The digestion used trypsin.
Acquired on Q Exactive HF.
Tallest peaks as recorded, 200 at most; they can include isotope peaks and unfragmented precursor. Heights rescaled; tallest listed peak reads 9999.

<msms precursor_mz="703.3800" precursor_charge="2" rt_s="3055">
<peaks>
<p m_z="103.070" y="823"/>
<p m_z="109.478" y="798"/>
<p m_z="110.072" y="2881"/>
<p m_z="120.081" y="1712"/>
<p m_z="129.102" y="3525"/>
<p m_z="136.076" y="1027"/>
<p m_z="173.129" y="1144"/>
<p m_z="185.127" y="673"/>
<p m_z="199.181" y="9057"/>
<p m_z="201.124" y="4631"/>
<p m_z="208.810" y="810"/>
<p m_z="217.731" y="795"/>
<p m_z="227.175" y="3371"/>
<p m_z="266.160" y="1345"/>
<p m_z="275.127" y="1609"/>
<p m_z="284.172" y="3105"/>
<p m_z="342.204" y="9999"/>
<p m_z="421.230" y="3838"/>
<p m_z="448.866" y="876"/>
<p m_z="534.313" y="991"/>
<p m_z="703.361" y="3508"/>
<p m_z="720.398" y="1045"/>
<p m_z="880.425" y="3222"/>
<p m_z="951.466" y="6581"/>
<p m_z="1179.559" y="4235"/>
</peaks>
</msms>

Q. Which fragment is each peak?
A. 284.17 -> y2 +HK | 421.23 -> y3 +H | 534.31 -> y4 +I | 720.40 -> y5 +W | 880.43 -> y6 +C[+57.0215] | 951.47 -> y7 +A | 1179.56 -> y9 +DI | 227.18 -> b2 +LL | 342.20 -> b3 +D | 129.10 -> y1-18 | 266.16 -> y2-18 | 199.18 -> a2 | 185.13 -> internal IA | 275.13 -> internal HH | 110.07 -> immonium H

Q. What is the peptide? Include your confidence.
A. LLDIAC[+57.0215]WIHHK - 90%

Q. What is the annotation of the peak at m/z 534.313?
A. The peak at m/z 534.313 is assigned to y4, which represents the last 4 residues (IHHK), charge 1+.

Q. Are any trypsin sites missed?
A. No site was missed.

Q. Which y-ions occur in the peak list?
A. y2, y3, y4, y5, y6, y7 and y9.

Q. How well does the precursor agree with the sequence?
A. m/z calculated: 703.3741. Resulting error: +8.4 ppm.